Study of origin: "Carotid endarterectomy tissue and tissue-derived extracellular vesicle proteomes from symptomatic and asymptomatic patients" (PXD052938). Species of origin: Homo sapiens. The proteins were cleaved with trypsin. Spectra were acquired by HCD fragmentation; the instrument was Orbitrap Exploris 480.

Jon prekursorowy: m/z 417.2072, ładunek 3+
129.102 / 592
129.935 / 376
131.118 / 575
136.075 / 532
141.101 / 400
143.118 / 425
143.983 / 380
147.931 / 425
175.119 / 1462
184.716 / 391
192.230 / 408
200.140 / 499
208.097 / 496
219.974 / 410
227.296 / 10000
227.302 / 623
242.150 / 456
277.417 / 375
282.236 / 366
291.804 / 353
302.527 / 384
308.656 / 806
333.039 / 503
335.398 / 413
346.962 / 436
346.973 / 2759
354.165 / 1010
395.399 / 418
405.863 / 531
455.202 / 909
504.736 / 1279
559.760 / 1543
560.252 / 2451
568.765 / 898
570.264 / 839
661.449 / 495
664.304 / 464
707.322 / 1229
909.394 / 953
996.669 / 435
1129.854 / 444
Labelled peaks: y1 = 175.119, b2 = 242.150, y5²⁺ = 354.165, y6²⁺ = 455.202, y7²⁺ = 504.736, y8-H2O²⁺ = 559.760, y8-NH3²⁺ = 560.252, y8²⁺ = 568.765, y4 = 570.264, y5 = 707.322, y6 = 909.394
Best match: IQVW[+15.9949]HEEHR (prob. 90%)
Modified residues: oxidation on W4
Formula: C55H80N18O16
Calculated monoisotopic mass: 1248.6000 Da
Backbone bonds with an ion: 6 of 8
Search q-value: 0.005
Protein: Moesin (MSN, P26038)
Position in protein: 172-180
Order not shown by the fragments: E6-H8